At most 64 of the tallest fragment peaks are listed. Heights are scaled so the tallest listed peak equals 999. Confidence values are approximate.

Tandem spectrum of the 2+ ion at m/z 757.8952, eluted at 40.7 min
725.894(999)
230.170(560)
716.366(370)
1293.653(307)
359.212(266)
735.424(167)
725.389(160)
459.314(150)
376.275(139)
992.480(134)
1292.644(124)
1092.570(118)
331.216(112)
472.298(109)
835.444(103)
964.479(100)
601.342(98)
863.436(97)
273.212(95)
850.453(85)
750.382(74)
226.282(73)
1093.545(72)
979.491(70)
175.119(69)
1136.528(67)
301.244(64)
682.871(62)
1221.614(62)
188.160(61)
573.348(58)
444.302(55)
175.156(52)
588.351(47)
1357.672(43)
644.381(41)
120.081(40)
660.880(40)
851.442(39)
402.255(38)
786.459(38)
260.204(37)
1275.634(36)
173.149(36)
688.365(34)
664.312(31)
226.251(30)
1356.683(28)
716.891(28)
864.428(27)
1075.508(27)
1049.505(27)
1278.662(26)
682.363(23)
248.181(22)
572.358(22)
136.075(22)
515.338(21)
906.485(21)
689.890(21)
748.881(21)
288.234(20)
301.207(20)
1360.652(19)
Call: [TMT6plex]-ELEDFEM[Oxidation]K[TMT6plex]
Posterior probability: 0.99
Chemical formula: C61[13C]8H109N11[15N]2O22S; Explained intensity: 62%; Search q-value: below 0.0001; Neutral mass: 1513.776 Da
Assigned peaks:
725.894 → p-CH4SO++
230.170 → whole tag
716.366 → b4
359.212 → b1
735.424 → y4-CH4SO
459.314 → y2-CH4SO
376.275 → y1
992.480 → b6
331.216 → a1
472.298 → b2
835.444 → a5
964.479 → a6
601.342 → b3
863.436 → b5
850.453 → y5-CH4SO
979.491 → y6-CH4SO
573.348 → a3
444.302 → a2
120.081 → imm F
748.881 → p-H2O++

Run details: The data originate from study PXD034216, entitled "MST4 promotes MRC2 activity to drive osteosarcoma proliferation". Material from Homo sapiens was analysed. Digestion enzyme: trypsin. The spectra come from Orbitrap Fusion, and fragmentation was by HCD.